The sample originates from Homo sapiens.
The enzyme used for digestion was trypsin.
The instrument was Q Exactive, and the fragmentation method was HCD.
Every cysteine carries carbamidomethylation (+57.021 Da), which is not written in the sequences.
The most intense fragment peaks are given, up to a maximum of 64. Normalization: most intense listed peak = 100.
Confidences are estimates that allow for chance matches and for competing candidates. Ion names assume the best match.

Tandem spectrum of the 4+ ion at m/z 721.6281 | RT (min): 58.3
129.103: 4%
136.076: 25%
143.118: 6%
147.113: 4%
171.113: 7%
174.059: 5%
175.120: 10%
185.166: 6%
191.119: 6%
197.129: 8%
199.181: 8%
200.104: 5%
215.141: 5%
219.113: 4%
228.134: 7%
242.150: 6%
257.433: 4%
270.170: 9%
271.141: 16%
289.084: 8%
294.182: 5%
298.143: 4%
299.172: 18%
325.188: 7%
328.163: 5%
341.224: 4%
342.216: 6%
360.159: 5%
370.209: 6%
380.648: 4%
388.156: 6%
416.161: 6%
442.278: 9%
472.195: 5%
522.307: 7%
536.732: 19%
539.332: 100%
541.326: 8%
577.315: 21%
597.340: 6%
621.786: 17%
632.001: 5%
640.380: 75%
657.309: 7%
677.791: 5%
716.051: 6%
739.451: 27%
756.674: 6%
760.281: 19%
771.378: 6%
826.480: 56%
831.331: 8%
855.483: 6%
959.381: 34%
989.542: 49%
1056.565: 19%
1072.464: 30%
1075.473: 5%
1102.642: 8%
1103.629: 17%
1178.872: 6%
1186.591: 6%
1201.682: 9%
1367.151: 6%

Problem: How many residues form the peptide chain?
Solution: Length: 28 residues.

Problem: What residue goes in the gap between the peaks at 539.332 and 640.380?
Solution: Difference 101.048, in line with threonine (T) (residue mass 101.048).

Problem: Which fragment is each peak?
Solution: {"y1 +R": 175.12, "y4 +PAV": 442.28, "y5 +P": 539.33, "y5++": 270.17, "y6 +T": 640.38, "y7 +V": 739.45, "y8 +S": 826.48, "y9 +Y": 989.54, "y10 +L": 1102.64, "b2 +AF": 219.11, "b6": 760.28, "b7 +A": 831.33, "b8 +Q": 959.38, "b9 +L": 1072.46, "y5-NH3": 522.31, "a2": 191.12, "int. LG-CO": 143.12, "int. LG": 171.11, "int. AQ": 200.10, "int. GAV": 228.13, "int. QL": 242.15, "int. AAQ": 271.14, "int. GAVA": 299.17, "immonium Y": 136.08}

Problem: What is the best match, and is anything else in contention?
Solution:
1) AFCYM(ox)AAQLLGAVAGAAVLYSVTPPAVR, secure, 99%

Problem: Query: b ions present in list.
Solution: b2, b6, b7, b8 and b9.